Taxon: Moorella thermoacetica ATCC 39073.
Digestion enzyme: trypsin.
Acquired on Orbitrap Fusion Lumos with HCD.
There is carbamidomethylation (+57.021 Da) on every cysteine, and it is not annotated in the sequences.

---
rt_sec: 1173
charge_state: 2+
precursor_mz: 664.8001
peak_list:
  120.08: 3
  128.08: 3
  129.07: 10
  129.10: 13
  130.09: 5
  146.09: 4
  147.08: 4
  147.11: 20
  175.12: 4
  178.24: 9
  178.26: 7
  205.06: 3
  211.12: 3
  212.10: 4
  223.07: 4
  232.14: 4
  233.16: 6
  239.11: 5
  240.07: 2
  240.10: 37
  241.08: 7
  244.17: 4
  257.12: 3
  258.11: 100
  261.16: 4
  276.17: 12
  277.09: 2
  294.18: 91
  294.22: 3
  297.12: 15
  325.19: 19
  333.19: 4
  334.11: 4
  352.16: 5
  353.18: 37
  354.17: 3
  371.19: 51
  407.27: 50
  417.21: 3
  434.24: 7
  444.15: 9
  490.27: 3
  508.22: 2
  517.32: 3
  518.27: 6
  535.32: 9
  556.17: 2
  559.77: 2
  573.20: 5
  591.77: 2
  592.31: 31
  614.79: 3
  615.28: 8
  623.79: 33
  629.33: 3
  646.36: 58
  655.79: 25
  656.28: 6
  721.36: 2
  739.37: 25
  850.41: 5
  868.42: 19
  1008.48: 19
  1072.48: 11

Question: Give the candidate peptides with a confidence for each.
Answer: QQGM[Oxidation]EFGTTTGR, probability 0.99

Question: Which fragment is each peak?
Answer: 175.12 [y1], 232.14 [y2], 333.19 [y3], 434.24 [y4], 592.31 [y6], 739.37 [y7], 868.42 [y8], 508.22 [y9^2], 1072.48 [y10], 257.12 [b2], 417.21 [y4-17], 721.36 [y7-18], 850.41 [y8-18], 1008.48 [y10-64], 591.77 [y11-18^2], 239.11 [b2-18], 240.10 [b2-17], 297.12 [b3-17], 444.15 [b4-17], 573.20 [b5-17], 655.79 [parent-18^2], 656.28 [parent-17^2], 334.11 [internal GM[Oxidation]E], 120.08 [imm. F]